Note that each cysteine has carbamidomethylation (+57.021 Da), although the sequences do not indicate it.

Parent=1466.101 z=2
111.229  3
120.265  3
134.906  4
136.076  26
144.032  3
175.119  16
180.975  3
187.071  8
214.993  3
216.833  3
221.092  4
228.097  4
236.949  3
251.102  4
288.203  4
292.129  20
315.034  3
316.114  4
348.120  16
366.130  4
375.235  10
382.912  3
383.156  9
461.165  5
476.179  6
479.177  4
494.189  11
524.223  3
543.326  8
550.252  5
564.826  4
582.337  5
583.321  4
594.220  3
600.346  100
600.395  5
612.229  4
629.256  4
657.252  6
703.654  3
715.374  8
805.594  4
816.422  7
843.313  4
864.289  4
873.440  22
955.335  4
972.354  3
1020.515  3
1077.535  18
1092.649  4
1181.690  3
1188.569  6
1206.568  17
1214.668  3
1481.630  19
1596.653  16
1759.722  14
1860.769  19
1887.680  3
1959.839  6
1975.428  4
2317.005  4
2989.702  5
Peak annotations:
* 600.35 = y6
* 136.08 = Imm-Y
* 873.44 = y9
* 292.13 = internal YQ
* 1860.77 = y17
* 1481.63 = y14
* 1077.54 = y11
* 1206.57 = y12
* 348.12 = b3-H2O
* 1596.65 = y15
* 175.12 = y1
* 1759.72 = y16
* 494.19 = b4
* 375.24 = y3
* 187.07 = internal GE
* 543.33 = y5
* 715.37 = y7
* 816.42 = y8
* 657.25 = b5
* 1959.84 = y18
* 1188.57 = y12-H2O
* 476.18 = b4-H2O
* 582.34 = y6-H2O
* 955.34 = b8-NH3
* 629.26 = a5
* 316.11 = internal GEE
* 288.20 = y2
* 479.18 = internal YGEE
* 843.31 = b7
* 251.10 = internal SY
* 366.13 = b3
* 221.09 = internal YG
* 583.32 = y6-NH3
* 1020.52 = y10
* 972.35 = b8
Proposed peptide: DSYQYGEEVTYDCDEGFGTDGPASIR [confident, 99%]
Modified residues: only the fixed ones; Molecular formula: C124H175N31O50S; Monoisotopic mass: 2930.1825 Da; Intensity explained: 80%; Cleavages seen: 20 of 25; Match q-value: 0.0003; Order taken from the database: D1-Y3, G6-E7, C13-D14, P22-A23

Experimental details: For digestion, trypsin was used. These spectra were measured on Q Exactive.